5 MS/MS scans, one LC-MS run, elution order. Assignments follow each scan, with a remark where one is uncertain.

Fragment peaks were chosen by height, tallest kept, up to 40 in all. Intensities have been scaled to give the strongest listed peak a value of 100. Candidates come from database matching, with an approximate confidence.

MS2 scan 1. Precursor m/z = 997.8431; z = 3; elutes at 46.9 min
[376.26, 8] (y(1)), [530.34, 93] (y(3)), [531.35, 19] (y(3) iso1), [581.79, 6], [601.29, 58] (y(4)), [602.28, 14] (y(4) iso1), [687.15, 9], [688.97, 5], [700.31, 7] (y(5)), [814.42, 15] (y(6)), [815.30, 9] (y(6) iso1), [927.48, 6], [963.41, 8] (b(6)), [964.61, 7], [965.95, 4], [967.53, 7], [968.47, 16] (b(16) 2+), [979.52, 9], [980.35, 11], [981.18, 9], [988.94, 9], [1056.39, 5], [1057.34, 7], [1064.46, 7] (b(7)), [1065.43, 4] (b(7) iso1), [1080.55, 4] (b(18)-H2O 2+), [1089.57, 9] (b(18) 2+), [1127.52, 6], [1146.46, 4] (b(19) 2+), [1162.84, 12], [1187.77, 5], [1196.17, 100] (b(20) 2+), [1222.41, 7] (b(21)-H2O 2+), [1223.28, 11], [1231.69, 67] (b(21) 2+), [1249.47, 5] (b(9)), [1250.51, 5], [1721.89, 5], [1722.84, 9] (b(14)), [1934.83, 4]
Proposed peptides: {"(+229.16)-EEM(+15.99)SQLTGQN(+0.98)SGDVNVEINVAPGK(+229.16)": 0.35, "(+229.16)-EEM(+15.99)SQLTGQNSGDVN(+0.98)VEINVAPGK(+229.16)": 0.30, "(+229.16)-EEM(+15.99)SQLTGQ(+0.98)NSGDVNVEINVAPGK(+229.16)": 0.15, "anything else": 0.20}
Same sequence; the site is what is uncertain.
Protein match: Keratin, type I cytoskeletal 9 (KRT9, P35527); Organism: Homo sapiens

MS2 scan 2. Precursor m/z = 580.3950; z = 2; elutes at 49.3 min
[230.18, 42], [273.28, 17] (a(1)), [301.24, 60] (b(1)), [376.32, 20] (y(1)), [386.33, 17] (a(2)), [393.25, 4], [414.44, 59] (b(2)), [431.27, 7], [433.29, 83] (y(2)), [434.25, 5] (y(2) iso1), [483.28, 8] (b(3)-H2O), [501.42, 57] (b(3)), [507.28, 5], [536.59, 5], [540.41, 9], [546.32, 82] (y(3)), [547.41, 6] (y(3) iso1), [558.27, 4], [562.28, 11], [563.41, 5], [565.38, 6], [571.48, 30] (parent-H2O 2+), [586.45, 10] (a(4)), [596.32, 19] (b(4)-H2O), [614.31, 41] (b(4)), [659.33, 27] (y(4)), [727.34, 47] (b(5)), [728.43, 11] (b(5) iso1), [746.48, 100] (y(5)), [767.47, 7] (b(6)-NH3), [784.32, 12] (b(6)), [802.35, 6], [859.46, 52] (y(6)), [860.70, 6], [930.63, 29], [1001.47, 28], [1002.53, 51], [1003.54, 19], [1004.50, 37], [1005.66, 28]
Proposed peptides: {"(+229.16)-AISILGK(+229.16)": 0.99}
Modified residues: a TMT 6/10/11-plex tag on the N-terminus and a TMT 6/10/11-plex tag on K7; Molecular formula: C48[13C]8H100N10[15N]2O13; Precursor error: +1.1 ppm; Stretches of unproven order: none

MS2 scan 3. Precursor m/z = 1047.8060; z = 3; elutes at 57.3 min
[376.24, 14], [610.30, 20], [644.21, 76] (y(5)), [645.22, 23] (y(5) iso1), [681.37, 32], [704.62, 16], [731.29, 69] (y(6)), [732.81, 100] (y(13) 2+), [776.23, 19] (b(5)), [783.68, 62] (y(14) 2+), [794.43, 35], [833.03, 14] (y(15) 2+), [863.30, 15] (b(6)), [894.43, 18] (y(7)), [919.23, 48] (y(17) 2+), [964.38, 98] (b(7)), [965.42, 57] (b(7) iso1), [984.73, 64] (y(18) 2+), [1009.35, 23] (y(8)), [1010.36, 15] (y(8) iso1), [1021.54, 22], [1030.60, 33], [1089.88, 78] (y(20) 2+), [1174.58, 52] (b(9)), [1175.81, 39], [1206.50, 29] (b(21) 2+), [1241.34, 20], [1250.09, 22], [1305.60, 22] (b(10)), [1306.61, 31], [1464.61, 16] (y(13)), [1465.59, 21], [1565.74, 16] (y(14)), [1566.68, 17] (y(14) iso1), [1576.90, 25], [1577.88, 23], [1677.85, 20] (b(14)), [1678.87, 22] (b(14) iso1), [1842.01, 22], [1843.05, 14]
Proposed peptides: {"(+229.16)-MSAQESTPIMN(+0.98)GVTGPDGEDYSPWADR": 0.85, "anything else": 0.15}
Modified residues: a TMT 6/10/11-plex tag on the N-terminus and deamidation on N11; Molecular formula: C130[13C]4H202N33[15N]O49S2; Precursor error: +1.8 ppm; Protein match: BAR/IMD domain-containing adapter protein 2 (BAIAP2, Q9UQB8); Organism: Homo sapiens; Stretches of unproven order: M1-E5, P8-I9, N11-G12, G15-E19, P23-R27

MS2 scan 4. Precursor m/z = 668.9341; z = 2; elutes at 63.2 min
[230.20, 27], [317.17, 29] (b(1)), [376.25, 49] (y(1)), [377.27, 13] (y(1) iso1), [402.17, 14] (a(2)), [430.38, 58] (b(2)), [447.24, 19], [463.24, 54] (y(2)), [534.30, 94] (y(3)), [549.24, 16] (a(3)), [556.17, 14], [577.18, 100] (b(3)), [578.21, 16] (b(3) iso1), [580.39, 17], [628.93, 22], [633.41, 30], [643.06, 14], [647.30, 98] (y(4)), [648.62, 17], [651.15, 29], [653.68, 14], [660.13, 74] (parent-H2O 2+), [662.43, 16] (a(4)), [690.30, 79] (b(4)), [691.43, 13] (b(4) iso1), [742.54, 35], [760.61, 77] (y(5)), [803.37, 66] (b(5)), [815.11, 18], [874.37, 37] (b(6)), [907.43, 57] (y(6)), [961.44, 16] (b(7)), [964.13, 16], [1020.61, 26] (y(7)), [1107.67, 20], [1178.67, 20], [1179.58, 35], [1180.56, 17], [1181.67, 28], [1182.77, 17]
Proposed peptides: {"(+229.16)-SLFIIASK(+229.16)": 0.99}
Modified residues: a TMT 6/10/11-plex tag on the N-terminus and a TMT 6/10/11-plex tag on K8; Molecular formula: C58[13C]8H111N11[15N]2O15; Precursor error: +0.4 ppm; Protein match: Glucose-6-phosphate isomerase (GPI, P06744); Organism: Homo sapiens; Stretches of unproven order: none

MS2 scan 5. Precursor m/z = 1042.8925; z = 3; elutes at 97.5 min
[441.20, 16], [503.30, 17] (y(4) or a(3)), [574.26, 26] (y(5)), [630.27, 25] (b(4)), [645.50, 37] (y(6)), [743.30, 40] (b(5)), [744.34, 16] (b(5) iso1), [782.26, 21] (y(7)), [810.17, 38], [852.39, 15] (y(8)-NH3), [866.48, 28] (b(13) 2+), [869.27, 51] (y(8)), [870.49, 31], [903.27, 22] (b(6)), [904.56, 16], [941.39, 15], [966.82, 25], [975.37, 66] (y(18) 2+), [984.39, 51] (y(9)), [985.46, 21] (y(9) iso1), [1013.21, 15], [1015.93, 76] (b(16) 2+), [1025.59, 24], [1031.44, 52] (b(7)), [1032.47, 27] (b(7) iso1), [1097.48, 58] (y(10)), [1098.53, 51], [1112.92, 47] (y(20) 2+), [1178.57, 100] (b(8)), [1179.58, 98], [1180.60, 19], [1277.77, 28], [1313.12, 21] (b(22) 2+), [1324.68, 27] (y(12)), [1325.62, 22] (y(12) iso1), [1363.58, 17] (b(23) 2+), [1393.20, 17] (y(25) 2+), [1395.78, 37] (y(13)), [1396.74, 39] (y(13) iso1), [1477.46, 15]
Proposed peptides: {"(+229.16)-ITSVLC(+57.02)QFPSQQIANILDSHAATLNR": 0.99}
Modified residues: a TMT 6/10/11-plex tag on the N-terminus and carbamidomethylation on C6; Molecular formula: C133[13C]4H225N38[15N]O42S; Precursor error: +2.0 ppm; Protein match: Acetyl-CoA carboxylase 1 (ACACA, Q13085); Organism: Homo sapiens; Stretches of unproven order: T2-V4, P9-I13, N15-I16, L24-R26

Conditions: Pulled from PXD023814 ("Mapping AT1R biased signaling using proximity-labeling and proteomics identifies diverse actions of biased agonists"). The material is from Homo sapiens. Doxycycline-induced AT1R-APEX cells, biotin-phenol/H2O2 labeling, TCA precipitation, streptavidin enrichment, LysC/trypsin on-bead digestion, SL-TMT labeling and pooling, Sep-Pak C18; Orbitrap Fusion / Fusion Lumos LC-MS/MS. The sample: material: cells (streptavidin-enriched proximity-labeled proteins); genotype: doxycycline-inducible AT1R-APEX overexpression; extract: biotin-streptavidin enrichment; method: TMT multiplexed labeling, Orbitrap. Protease for the digest: trypsin. For these spectra the fragmentation method was CID. Fragments were measured at unit resolution, so match them within 0.5 m/z.